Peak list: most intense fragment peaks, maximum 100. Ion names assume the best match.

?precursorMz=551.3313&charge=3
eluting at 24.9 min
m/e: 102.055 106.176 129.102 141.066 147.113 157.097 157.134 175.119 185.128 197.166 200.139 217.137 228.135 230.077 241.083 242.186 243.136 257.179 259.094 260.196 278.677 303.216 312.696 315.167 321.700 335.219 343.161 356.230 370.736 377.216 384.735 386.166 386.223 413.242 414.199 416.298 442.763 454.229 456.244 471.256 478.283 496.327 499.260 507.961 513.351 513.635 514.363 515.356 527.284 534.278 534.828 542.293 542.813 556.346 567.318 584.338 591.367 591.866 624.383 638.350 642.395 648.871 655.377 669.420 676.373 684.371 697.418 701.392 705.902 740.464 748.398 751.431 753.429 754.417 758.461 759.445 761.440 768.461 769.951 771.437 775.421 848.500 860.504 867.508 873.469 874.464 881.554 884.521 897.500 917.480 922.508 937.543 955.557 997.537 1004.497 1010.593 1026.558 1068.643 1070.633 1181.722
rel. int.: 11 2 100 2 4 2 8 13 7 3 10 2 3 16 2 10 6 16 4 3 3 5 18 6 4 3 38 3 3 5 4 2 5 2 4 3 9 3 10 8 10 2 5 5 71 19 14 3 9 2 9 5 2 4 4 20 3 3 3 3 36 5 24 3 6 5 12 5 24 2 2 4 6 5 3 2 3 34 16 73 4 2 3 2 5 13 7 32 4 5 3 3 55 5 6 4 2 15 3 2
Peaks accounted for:
- y1 +R, 175.12
- y2 +K, 303.22
- y3 +I, 416.30
- y4 +P, 513.35
- y4 2+, 257.18
- y5 +E, 642.40
- y5 2+, 321.70
- y6 +E, 771.44
- y6 2+, 386.22
- y7 +I, 884.52
- y7 2+, 442.76
- y8 +A, 955.56
- y8 2+, 478.28
- y9 +I, 1068.64
- y9 2+, 534.83
- y10 +L, 1181.72
- y10 2+, 591.37
- y12 2+ +ND, 705.90
- y13 2+ +K, 769.95
- y13 3+, 513.64
- b2 +IK, 242.19
- b3 +N, 356.23
- b4 +D, 471.26
- b5 +L, 584.34
- b7 +IA, 768.46
- b7 2+, 384.74
- b8 +I, 881.55
- b9 +E, 1010.59
- y3-NH3 2+, 200.14
- y4-NH3, 496.33
- y5-H2O, 624.38
- y5-H2O 2+, 312.70
- y6-H2O, 753.43
- y6-NH3, 754.42
- y6-H2O 2+, 377.22
- y8-H2O, 937.54
- y13-NH3 2+, 761.44
- b4-NH3, 454.23
- b5-NH3, 567.32
- b7-NH3, 751.43
- a5, 556.35
- a7, 740.46
- internal IA-CO, 157.13
- internal IA, 185.13
- internal ND, 230.08
- internal EE-H2O, 241.08
- internal IE, 243.14
- internal EE, 259.09
- internal NDL, 343.16
- internal DLIA, 413.24
- internal NDLI, 456.24
- immonium E, 102.06
- y10 2+ iso1, 591.87
Peptide: IKNDLIAIEEPIKR
Match probability: 99%
Next best: -
Calculated monoisotopic mass: 1650.9669 Da; Bond coverage: 13 of 13; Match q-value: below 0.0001; Protein: 3-methyl-2-oxobutanoate dehydrogenase (2-methylpropanoyl-transferring) (Celly_2779, F0RB19)

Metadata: The study covers Cellulophaga lytica and Pseudosulfitobacter pseudonitzschiae. Cells harvested from RMAR agar plates, lysed in SDS/DTT buffer by sonication, digested using protein aggregation capture on microparticles; nano-LC (nLC1000) Orbitrap Exploris 480 data-dependent MS/MS, label-free quantification with MaxQuant. Recorded for this sample: material: cells from agar colonies; medium: RMAR agar (1.2% agar). Protease used: trypsin. Fragmentation: HCD; instrument: Orbitrap Exploris 480.